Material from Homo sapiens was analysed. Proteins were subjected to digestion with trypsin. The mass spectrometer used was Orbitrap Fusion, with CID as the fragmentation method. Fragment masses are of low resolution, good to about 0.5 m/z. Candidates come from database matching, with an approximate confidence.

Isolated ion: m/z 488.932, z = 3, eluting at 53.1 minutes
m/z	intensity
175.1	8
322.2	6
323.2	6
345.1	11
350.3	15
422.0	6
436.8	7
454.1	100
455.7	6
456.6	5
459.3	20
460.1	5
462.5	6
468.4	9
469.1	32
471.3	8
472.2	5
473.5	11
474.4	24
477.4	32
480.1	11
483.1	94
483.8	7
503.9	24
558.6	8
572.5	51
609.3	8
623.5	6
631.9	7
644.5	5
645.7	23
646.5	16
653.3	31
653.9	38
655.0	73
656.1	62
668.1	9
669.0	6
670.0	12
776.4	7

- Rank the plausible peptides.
  (+304.21)-RVETSEHFR [probable]

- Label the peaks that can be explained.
  m/z 175.1: y1
m/z 322.2: y2
m/z 459.3: y3
m/z 776.4: y6
m/z 345.1: b3^2
m/z 503.9: b6^2
m/z 572.5: b7^2
m/z 645.7: b8^2
m/z 483.1: precursor-H2O^3
m/z 460.1: y3 13C

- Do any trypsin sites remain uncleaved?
  1, after R1.

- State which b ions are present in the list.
  b3, b6, b7 and b8.